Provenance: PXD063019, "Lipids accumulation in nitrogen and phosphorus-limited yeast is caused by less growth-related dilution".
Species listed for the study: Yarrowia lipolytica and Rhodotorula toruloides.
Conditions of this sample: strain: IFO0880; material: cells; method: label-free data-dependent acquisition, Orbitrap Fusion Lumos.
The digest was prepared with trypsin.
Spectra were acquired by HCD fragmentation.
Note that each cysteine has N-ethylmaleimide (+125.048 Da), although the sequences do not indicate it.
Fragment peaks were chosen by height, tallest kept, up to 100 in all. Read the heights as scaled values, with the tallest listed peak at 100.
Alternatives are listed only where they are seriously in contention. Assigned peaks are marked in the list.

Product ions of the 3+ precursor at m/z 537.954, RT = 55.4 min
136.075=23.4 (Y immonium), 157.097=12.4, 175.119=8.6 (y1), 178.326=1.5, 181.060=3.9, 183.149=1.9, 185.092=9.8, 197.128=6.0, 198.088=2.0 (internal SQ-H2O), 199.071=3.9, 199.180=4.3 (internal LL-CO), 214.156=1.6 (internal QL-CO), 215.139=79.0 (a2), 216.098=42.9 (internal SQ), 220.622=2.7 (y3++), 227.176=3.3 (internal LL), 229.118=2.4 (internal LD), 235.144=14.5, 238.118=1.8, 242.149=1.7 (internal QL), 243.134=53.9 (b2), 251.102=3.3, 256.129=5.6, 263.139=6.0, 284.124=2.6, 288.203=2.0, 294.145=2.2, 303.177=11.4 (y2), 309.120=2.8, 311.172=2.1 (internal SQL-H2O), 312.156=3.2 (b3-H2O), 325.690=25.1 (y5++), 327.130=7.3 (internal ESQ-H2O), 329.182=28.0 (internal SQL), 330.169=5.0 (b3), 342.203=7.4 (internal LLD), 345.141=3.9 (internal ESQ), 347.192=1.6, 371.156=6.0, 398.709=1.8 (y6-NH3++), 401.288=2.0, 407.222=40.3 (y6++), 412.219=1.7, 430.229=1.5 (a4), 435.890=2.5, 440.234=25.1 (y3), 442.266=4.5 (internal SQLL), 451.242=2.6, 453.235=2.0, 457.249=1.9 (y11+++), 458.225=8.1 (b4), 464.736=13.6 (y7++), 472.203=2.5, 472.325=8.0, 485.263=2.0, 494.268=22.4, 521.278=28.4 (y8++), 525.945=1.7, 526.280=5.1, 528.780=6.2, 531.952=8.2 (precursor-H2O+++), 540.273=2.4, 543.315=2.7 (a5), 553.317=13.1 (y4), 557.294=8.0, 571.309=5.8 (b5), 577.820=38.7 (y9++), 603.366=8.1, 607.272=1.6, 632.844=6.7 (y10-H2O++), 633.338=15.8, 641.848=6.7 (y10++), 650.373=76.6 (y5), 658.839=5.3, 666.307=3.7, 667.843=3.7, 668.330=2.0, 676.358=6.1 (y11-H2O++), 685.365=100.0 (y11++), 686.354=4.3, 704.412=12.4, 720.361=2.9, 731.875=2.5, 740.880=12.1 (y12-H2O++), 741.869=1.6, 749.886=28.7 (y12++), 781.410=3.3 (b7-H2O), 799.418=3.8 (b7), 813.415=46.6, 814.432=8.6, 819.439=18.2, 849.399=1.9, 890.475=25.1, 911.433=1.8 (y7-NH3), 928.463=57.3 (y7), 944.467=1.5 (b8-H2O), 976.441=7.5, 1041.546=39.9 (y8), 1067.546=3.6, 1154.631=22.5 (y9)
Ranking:
  LESQLLDYPIHQR, 0.99
Mods: none
Molecular formula: C72H114N20O22
Bonds covered: 12 of 12
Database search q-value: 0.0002
Observed mass: 1610.840 Da
Residues whose order the peaks leave open: none